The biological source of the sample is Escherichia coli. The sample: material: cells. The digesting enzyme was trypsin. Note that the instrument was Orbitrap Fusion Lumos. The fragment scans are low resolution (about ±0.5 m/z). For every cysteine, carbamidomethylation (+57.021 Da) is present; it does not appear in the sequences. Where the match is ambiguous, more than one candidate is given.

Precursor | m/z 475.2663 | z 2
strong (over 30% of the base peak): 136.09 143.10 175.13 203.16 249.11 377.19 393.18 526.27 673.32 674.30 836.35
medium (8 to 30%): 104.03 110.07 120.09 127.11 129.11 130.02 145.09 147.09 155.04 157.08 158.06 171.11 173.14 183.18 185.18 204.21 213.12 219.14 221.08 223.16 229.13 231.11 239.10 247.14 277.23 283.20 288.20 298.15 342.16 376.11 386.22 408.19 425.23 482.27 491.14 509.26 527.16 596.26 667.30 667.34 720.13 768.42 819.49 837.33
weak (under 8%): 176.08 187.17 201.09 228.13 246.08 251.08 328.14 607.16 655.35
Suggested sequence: IYFTHLR
Match probability: 99%
Mods: none
Formula: C46H68N12O10
Precursor error: -0.1 ppm
Explained intensity: 50%
Backbone bonds with an ion: 6 of 6
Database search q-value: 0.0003
Protein match: Mannonate dehydratase (uxuA, Q8XEG9)
Residues: 294-300
Organism: Escherichia coli
Observed mass: 948.518 Da
Order not shown by the fragments: none
Marked peaks: 175.13 = y1; 288.20 = y2; 425.23 = y3; 526.27 = y4; 673.32 = y5; 836.35 = y6; 277.23 = b2; 157.08 = y1-H2O; 158.06 = y1-NH3; 408.19 = y3-NH3; 509.26 = y4-NH3; 655.35 = y5-H2O; 328.14 = y5-H2O^2; 249.11 = a2; 110.07 = imm H; 120.09 = imm F; 136.09 = imm Y; 527.16 = y4+i; 674.30 = y5+i; 837.33 = y6+i